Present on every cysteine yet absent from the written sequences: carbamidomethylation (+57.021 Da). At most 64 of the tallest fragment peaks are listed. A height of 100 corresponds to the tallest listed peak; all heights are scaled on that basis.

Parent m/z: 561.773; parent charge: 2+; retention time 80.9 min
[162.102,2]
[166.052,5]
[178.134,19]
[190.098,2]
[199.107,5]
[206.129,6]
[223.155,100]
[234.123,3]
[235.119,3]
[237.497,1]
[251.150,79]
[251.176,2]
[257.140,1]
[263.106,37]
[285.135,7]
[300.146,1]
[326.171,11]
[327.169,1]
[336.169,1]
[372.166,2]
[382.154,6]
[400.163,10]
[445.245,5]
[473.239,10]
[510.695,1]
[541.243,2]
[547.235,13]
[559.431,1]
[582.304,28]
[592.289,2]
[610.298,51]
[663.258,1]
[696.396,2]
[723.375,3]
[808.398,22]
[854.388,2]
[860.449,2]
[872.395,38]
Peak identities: y1 +M[Oxidation] 166.052; y2 +P 263.106; y3 +H 400.163; y4 +F 547.235; y7 +PLD 872.395; b2 +HL 251.150; b6 723.375; b7 +H 860.449; y2-CH4SO 199.107; y3-CH4SO 336.169; y3-H2O 382.154; y7-CH4SO 808.398; y7-H2O 854.388; a2 223.155; internal-HP 235.119; internal-FH-CO 257.140; internal-FH 285.135; internal-PLD 326.171; internal-PLDF 473.239; internal-PLDFH 610.298
Proposed sequence: HLPLDFHPM[Oxidation] (confidence 99%)
Backbone bonds with an ion: 5 of 8

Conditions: The sample: organism: Bdellovibrio bacteriovorus; material: cells; extract: whole cell extract; method: Q Exactive, HCD, 120 min gradient. Proteins were digested with trypsin. The spectra were recorded with HCD fragmentation.